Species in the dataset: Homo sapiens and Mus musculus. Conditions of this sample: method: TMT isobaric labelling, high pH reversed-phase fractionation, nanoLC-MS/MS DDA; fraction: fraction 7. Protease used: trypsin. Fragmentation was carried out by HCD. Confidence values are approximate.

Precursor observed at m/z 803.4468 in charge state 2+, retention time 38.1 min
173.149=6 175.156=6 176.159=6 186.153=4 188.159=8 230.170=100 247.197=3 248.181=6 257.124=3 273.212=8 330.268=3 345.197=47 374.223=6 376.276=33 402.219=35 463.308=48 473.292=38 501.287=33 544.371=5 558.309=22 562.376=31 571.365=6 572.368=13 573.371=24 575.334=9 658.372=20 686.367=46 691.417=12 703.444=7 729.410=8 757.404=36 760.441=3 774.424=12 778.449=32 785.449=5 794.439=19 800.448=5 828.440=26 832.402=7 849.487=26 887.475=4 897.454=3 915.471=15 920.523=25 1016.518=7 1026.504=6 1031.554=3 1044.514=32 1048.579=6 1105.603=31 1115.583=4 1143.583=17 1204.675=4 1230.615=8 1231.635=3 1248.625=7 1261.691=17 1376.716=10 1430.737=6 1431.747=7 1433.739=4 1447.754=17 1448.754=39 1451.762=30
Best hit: (tmt)-DGVGQAASEVSK(tmt) (near certain)
Mods: a TMT 6/10/11-plex tag on the N-terminus and a TMT 6/10/11-plex tag on K12
Backbone bonds with an ion: 11 of 11
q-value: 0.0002
Residues whose order the peaks leave open: none
Annotated peaks:
230.170,intact tag
257.124,int GQA
345.197,b1+
374.223,a2+
376.276,y1+
402.219,b2+
463.308,y2+
473.292,a3+
501.287,b3+
558.309,b4+
562.376,y3+
658.372,a5+
686.367,b5+
691.417,y4+
729.410,a6+
757.404,b6+
760.441,y5-H2O+
778.449,y5+
794.439,precursor-H2O++
800.448,a7+
828.440,b7+
849.487,y6+
887.475,a8+
897.454,b8-H2O+
915.471,b8+
920.523,y7+
1016.518,a9+
1026.504,b9-H2O+
1031.554,y8-NH3+
1044.514,b9+
1048.579,y8+
1105.603,y9+
1115.583,a10+
1143.583,b10+
1204.675,y10+
1230.615,b11+
1261.691,y11+